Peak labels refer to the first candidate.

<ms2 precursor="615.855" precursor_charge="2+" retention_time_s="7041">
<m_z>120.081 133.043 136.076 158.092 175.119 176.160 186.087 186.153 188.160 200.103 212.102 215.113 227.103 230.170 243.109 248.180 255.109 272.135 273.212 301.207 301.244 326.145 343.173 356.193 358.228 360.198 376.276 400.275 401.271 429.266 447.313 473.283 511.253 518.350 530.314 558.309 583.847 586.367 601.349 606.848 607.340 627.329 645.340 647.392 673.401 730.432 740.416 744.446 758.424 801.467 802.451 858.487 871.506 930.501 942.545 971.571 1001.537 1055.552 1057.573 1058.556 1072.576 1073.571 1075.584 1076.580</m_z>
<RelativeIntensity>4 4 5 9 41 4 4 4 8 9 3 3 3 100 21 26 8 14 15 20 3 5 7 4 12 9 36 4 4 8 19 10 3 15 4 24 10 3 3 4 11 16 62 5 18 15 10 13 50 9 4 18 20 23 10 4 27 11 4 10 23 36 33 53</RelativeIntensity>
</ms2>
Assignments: y1 +R (175.119), y3 +AN (360.198), y4 +L (473.283), y5 +I (586.367), y6 +S (673.401), y9 +GAE (930.501), b1 +[TMT6plex]-A (301.207), b2 +G (358.228), b3 +A (429.266), b4 +E (558.309), b5 +S (645.340), b6 +I (758.424), b7 +L (871.506), b8 +A (942.545), y1-NH3 (158.092), y2-NH3 (272.135), y3-NH3 (343.173), b5-H2O (627.329), b6-H2O (740.416), a1 (273.212), a3 (401.271), a4 (530.314), a6 (730.432), p-H2O++ (606.848), p-NH3++ (607.340), int AN (186.087), whole tag (230.170)
Potential peptides:
  [TMT6plex]-AGAESILANR | very high, 99%
Monoisotopic mass: 1229.6931 Da | Bonds covered: 9 of 9 | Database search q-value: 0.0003 | Protein: Proto-oncogene vav (VAV1, P15498) | Protein positions: 679-688 | Protein's organism: Homo sapiens

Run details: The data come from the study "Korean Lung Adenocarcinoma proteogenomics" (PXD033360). The sample under study is from Homo sapiens. Recorded for this sample: material: lung tissue; clinical group: never-smoker lung adenocarcinoma without EGFR or ALK alteration; extract: tryptic peptides, high-pH reversed-phase fraction, global proteome; fraction: 14. Protein digestion was performed with trypsin. Setup: Q Exactive, HCD.